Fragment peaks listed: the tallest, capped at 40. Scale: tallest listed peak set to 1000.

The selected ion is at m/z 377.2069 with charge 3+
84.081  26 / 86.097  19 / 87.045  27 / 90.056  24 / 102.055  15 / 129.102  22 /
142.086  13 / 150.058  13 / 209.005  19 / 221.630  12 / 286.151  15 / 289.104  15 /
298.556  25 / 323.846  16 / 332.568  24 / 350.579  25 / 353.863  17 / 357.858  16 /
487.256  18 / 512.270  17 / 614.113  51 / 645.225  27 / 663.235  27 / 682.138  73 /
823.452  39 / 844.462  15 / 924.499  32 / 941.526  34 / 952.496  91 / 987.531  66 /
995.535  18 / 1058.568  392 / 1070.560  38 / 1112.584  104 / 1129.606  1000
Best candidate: RERELREAA
Certainty: highly likely
Mods: none
Matched intensity: 53%
Bond coverage: 4 of 8
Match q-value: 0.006
Protein: Drebrin-like protein (DBNL, Q9UJU6)
Location: 210-218
Organism: Homo sapiens
Precursor neutral mass: 1128.599 Da
Order not shown by the fragments: E4-A8
Assigned peaks: immonium L/I at 86.097, y1 at 90.056, immonium E at 102.055, b3²⁺ at 221.630, b2 at 286.151, y8²⁺ at 487.256, b8-NH3²⁺ at 512.270, b6-NH3 at 823.452, y7 at 844.462, b7-NH3 at 952.496, precursor at 1129.606

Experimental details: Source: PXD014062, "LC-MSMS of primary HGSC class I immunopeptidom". The origin of the sample is Homo sapiens. Experimental condition: material: ovarian tumor tissue; clinical group: high-grade serous ovarian carcinoma; extract: MHC class I immunoprecipitated peptides (W6/32). The peptides were measured without protease digestion. MS used: Q Exactive HF.